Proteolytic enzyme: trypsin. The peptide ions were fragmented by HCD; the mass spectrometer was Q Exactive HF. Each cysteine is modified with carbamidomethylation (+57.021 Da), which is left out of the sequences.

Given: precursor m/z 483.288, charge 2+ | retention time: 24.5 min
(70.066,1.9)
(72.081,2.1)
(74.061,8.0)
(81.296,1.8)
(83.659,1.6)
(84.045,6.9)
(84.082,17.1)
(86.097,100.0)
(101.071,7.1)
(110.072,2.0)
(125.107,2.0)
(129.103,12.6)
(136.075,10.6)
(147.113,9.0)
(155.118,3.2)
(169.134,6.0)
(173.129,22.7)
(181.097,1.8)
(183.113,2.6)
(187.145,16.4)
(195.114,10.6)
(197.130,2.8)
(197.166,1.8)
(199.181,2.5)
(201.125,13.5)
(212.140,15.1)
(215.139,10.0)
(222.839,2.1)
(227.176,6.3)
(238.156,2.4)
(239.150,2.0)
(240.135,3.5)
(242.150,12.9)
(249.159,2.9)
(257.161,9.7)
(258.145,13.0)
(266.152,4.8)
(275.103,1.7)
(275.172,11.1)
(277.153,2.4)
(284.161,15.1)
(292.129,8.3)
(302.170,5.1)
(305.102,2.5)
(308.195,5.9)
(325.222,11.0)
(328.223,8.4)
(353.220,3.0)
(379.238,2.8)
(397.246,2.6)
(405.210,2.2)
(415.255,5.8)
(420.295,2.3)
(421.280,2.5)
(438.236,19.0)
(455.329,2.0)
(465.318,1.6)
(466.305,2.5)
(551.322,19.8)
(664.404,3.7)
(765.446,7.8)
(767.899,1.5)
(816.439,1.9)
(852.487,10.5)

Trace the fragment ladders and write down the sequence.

The precursor at m/z 483.288 with charge 2+ has a neutral mass of 964.561 Da.

y series, read from the C-terminus, starting from water plus a proton (19.018):
y1 147.113: +128.095 = K
y2 275.172: +128.059 = Q
y3 438.236: +163.064 = Y
y4 551.322: +113.086 = L/I
y5 664.404: +113.082 = L/I
y6 765.446: +101.042 = T
y7 852.487: +87.041 = S
Delta (MH+ - last y): 113.08 = L/I

Beginning at a proton (1.007), read the b ions from the N-terminus:
b2 201.125: +200.118 = possibly L/I + S, or T + V
b3 302.170: +101.045 = T
b4 415.255: +113.085 = L/I

The matching peptide is LSTILYQK; 964.559 Da is its calculated mass. These steps cannot tell L from I.

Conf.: almost certain, 99%
Peak assignments: 74.061 (T immonium); 84.045 (Q-17 immonium); 84.082 (K-17 immonium); 86.097 (L/I immonium); 101.071 (Q immonium); 129.103 (y1-18); 136.075 (Y immonium); 147.113 (y1); 173.129 (a2); 183.113 (b2-18); 187.145 (int. TI-28); 197.130 (int. TI-18); 199.181 (int. IL-28); 201.125 (b2); 215.139 (int. TI); 227.176 (int. IL); 249.159 (int. LY-28); 257.161 (y2-18); 258.145 (y2-17); 275.172 (y2); 277.153 (int. LY); 284.161 (b3-18); 292.129 (int. YQ); 302.170 (b3); 328.223 (int. TIL); 397.246 (b4-18); 415.255 (b4); 438.236 (y3); 551.322 (y4); 664.404 (y5); 765.446 (y6); 852.487 (y7)